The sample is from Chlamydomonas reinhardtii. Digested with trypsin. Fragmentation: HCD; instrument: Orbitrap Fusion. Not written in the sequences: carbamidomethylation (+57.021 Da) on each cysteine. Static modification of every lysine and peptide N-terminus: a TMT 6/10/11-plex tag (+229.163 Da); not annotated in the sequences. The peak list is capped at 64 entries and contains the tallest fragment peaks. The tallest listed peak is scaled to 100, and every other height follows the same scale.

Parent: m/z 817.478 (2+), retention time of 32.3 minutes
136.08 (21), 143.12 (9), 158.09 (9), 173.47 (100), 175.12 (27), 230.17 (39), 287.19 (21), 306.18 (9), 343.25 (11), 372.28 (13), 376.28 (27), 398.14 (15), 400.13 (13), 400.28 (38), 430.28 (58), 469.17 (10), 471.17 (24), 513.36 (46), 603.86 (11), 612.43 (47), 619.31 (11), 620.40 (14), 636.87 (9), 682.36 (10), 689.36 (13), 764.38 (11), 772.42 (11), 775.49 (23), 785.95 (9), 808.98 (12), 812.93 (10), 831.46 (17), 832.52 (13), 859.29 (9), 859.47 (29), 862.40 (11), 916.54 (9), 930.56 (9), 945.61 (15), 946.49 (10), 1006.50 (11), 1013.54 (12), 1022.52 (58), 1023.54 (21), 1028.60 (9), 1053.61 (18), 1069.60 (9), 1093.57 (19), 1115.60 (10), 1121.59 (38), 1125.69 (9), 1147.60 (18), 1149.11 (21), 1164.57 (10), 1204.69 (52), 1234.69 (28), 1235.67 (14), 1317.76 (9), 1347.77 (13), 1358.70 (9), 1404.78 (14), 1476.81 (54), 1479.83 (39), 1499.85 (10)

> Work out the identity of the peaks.
y1 +R = 175.12; y4 +LAA = 430.28; y7 +SGD = 689.36; y9 +GL = 859.47; y10 +Y = 1022.52; y11 +V = 1121.59; y12 +L = 1234.69; y13 +L = 1347.77; b1 +G = 287.19; b2 +L = 400.28; b3 +L = 513.36; b4 +V = 612.43; b5 +Y = 775.49; b6 +G = 832.52; b7 +L = 945.61; b10 +SGD = 1204.69; b11 +L = 1317.76; y1-NH3 = 158.09; a2 = 372.28; parent-NH3++ = 808.98; Y immonium = 136.08; intact tag = 230.17

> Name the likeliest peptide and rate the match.
GLLVYGLSGDLAAR [confident]

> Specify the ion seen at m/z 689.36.
m/z 689.36 is y7: the last 7 residues (SGDLAAR), charge 1+.

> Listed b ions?
b1, b2, b3, b4, b5, b6, b7, b10 and b11.